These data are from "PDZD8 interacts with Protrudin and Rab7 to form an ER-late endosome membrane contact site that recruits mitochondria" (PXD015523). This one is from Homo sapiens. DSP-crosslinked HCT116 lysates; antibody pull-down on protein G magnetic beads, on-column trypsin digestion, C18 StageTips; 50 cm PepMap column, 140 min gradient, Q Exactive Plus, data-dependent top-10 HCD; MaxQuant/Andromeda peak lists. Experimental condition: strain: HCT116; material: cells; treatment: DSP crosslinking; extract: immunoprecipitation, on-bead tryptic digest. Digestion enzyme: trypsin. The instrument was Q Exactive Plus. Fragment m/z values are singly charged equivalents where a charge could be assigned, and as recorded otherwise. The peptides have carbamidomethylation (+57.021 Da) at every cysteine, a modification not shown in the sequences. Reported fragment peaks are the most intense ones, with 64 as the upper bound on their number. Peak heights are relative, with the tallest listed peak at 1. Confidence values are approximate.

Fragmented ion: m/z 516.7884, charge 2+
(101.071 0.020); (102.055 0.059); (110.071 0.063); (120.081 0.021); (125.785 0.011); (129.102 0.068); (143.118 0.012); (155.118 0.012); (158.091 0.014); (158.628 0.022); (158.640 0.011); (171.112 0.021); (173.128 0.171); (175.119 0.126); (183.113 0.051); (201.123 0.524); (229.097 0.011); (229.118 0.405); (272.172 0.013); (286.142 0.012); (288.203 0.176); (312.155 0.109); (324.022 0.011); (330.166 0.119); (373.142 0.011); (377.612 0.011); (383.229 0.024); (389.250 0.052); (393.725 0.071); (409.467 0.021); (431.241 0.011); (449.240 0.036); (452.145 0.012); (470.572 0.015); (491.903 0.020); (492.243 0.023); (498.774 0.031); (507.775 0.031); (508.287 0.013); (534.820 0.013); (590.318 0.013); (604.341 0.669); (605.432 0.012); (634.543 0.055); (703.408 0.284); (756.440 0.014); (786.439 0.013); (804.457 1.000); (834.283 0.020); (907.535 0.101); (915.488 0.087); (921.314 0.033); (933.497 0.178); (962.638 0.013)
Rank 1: VETVSQTLR 0.99
Formula: C43H77N13O16
Cleavages seen: 7 of 8
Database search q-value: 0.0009
Protein: Rho GTPase-activating protein 18 (ARHGAP18, Q8N392)
Order not shown by the fragments: S5-Q6
Marked peaks: 175.119 is y1, 288.203 is y2, 389.250 is y3, 604.341 is y5, 703.408 is y6, 804.457 is y7, 933.497 is y8, 229.118 is b2, 330.166 is b3, 158.091 is y1-NH3, 786.439 is y7-H2O, 393.725 is y7-H2O++, 915.488 is y8-H2O, 312.155 is b3-H2O, 201.123 is a2, 101.071 is imm. Q, 102.055 is imm. E